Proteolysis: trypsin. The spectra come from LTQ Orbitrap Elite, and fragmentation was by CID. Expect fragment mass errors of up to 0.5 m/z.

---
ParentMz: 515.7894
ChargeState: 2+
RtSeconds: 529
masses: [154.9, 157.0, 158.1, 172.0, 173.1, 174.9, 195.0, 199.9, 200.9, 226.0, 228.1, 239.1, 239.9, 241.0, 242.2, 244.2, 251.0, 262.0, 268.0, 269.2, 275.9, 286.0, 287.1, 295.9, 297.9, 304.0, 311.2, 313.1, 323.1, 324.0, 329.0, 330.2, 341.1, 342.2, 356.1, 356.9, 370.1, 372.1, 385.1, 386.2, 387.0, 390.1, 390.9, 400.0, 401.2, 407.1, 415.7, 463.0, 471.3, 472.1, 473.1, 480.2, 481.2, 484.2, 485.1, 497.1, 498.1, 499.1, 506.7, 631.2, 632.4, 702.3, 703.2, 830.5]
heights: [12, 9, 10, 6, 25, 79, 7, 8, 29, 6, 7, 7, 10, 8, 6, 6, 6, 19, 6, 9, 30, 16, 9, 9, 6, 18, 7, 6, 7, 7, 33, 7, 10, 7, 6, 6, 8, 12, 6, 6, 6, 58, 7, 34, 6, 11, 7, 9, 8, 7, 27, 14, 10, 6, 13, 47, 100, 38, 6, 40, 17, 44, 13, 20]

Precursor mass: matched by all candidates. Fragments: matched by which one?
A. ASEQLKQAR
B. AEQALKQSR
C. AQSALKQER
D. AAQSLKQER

B; AEQALKQSR.

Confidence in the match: 99%
Assigned peaks: 157.0 -> y1-H2O, 173.1 -> a2, 174.9 -> y1, 200.9 -> b2, 262.0 -> y2, 329.0 -> b3, 372.1 -> y3-H2O or a4, 390.1 -> y3, 390.9 -> y3 M+1, 400.0 -> b4, 401.2 -> b4 M+1, 415.7 -> y7 2+, 480.2 -> y8 2+, 485.1 -> a5, 506.7 -> precursor-H2O 2+, 631.2 -> y5, 702.3 -> y6, 703.2 -> y6 M+1, 830.5 -> y7